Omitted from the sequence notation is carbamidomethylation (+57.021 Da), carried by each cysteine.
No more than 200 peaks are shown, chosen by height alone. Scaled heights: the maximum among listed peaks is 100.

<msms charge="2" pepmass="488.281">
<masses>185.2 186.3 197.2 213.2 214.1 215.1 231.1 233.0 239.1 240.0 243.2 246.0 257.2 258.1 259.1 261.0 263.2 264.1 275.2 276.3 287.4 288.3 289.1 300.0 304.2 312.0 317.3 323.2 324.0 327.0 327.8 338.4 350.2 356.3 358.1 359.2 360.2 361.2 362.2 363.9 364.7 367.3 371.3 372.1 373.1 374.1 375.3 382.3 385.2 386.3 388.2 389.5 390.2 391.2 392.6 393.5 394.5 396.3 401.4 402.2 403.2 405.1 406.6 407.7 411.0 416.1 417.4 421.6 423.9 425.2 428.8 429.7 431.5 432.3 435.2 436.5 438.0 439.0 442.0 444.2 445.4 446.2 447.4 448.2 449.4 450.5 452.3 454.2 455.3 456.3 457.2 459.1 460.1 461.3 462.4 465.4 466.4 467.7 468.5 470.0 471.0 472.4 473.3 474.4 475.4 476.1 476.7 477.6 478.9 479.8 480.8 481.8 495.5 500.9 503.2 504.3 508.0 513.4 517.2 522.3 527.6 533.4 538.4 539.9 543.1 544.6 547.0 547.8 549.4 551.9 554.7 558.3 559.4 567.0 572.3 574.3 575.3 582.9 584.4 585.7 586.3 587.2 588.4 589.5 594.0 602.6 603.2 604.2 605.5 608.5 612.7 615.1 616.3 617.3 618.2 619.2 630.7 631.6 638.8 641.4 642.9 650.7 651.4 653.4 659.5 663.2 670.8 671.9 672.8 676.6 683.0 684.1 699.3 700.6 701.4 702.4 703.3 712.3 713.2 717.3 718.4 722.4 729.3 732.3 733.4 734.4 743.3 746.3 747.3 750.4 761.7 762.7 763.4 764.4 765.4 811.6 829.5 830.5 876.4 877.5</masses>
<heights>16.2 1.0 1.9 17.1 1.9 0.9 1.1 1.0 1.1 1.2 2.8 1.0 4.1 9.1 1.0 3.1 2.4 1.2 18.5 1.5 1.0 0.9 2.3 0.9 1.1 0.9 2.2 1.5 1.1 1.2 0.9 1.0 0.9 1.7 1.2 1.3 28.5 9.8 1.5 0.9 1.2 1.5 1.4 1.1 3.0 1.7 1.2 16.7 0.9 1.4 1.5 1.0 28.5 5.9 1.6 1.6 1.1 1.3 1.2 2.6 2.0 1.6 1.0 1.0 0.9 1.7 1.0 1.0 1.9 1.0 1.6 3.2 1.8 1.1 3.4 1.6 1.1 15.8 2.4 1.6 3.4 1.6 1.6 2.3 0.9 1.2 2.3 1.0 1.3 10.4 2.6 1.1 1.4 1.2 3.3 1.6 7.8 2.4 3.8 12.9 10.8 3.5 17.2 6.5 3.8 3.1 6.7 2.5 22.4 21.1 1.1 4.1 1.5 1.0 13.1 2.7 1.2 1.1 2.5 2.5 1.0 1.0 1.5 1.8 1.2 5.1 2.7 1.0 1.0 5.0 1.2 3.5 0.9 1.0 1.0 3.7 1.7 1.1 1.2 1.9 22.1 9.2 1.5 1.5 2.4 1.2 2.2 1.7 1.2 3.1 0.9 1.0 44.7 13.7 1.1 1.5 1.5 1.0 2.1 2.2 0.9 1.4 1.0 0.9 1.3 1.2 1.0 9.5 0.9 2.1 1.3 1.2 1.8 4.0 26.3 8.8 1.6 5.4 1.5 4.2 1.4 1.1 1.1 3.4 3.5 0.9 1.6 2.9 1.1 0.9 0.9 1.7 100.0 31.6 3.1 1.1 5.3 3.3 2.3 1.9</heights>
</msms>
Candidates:
  VIM(ox)LLDQK	99%
Theoretical neutral mass: 974.5471 Da | Explained intensity: 55% | Bond coverage: 7 of 7 | From protein: Uncharacterized protein (KP509_21G072300, A0A8T2SBT5) | Protein's organism: Ceratopteris richardii | Observed mass: 974.547 Da
What each peak is: 185.2 -> a2, 213.2 -> b2, 258.1 -> y2-NH3, 275.2 -> y2, 360.2 -> b3, 361.2 -> b3 13C, 382.3 -> y6^2+, 390.2 -> y3, 391.2 -> y3 13C, 439.0 -> y7^2+, 473.3 -> b4, 474.4 -> b4 13C, 503.2 -> y4, 504.3 -> y4 13C, 586.3 -> b5, 587.2 -> b5 13C, 616.3 -> y5, 617.3 -> y5 13C, 701.4 -> b6, 702.4 -> b6 13C, 746.3 -> y6-NH3, 747.3 -> y6-NH3 13C, 763.4 -> y6, 764.4 -> y6 13C, 829.5 -> b7, 830.5 -> b7 13C, 876.4 -> y7

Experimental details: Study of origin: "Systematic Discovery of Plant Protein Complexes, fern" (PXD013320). Species of origin: Ceratopteris richardii. Sample conditions: run type: fraction series; material: frond extract; extract: native extract, size exclusion chromatography. enzyme=trypsin. Mass spectrometer: Orbitrap Fusion. Fragments were measured at unit resolution, so match them within 0.5 m/z.